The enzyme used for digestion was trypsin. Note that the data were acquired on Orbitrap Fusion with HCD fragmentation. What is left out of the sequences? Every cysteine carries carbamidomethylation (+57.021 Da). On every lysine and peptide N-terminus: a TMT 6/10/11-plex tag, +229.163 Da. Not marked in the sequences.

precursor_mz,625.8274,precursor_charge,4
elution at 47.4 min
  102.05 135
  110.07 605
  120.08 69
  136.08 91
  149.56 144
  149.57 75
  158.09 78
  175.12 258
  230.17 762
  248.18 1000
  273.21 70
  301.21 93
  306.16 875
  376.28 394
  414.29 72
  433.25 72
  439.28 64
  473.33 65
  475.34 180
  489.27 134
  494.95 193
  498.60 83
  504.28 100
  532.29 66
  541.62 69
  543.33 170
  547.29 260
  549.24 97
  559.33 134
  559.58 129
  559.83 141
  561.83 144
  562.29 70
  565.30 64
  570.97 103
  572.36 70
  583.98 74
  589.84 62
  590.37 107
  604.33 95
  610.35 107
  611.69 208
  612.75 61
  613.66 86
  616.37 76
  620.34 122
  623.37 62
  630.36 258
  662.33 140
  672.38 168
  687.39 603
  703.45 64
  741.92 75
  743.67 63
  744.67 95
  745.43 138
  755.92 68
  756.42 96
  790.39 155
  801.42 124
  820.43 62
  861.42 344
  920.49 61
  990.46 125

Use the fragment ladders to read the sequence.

With m/z 625.8274 and charge 4+, the precursor has a neutral mass of 2499.280 Da.

Beginning at water plus a proton (19.018), read the y ions from the C-terminus:
y1 175.12: +156.10 = R
y2 306.16: +131.04 = M
y4 549.24: +243.08 = possibly D + Q, or E + N
y5 662.33: +113.09 = L/I
y6 790.39: +128.06 = Q
y7 861.42: +71.03 = A
y8 990.46: +129.04 = E
Spacing between the final y ion and MH+: 1509.83 = a gap of unknown composition

b series, read from the N-terminus, beginning at a proton (1.007):
b1 301.21: +300.20 = A with the terminal +229.16
b2 414.29: +113.08 = L/I
b3 543.33: +129.04 = E
b4 672.38: +129.05 = E
b5 801.42: +129.04 = E

Given the precursor mass, the b ion at 801.42 and the y ion at 990.46 break bonds that are 709.42 apart: a gap of unknown composition

Reading, N- to C-terminus: ALEEE[709.42]EAQL[243.08]MR (unresolved stretches are given as masses). Read L as L or I.

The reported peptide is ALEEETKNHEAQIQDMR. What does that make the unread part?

- TK[TMT6plex]NH: calculated 709.407, observed 709.42
- QD: calculated 243.086, observed 243.08
Its calculated mass is 2499.279 Da, and the precursor gives 2499.280.

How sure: 0.99
Fragment matches: 175.12 [y(1)+ +R], 306.16 [y(2)+ +M], 549.24 [y(4)+ +QD], 662.33 [y(5)+ +I], 790.39 [y(6)+ +Q], 861.42 [y(7)+ +A], 990.46 [y(8)+ +E], 301.21 [b(1)+ +A], 414.29 [b(2)+ +L], 543.33 [b(3)+ +E], 672.38 [b(4)+ +E], 801.42 [b(5)+ +E], 630.36 [b(7)++ +TK], 687.39 [b(8)++ +N], 755.92 [b(9)++ +H], 504.28 [b(9)+++], 820.43 [b(10)++ +E], 547.29 [b(10)+++], 570.97 [b(11)+++ +A], 613.66 [b(12)+++ +Q], 158.09 [y(1)-NH3+], 273.21 [a(1)+], 102.05 [imm. E], 110.07 [imm. H], 230.17 [whole tag], 756.42 [b(9)++ isotope]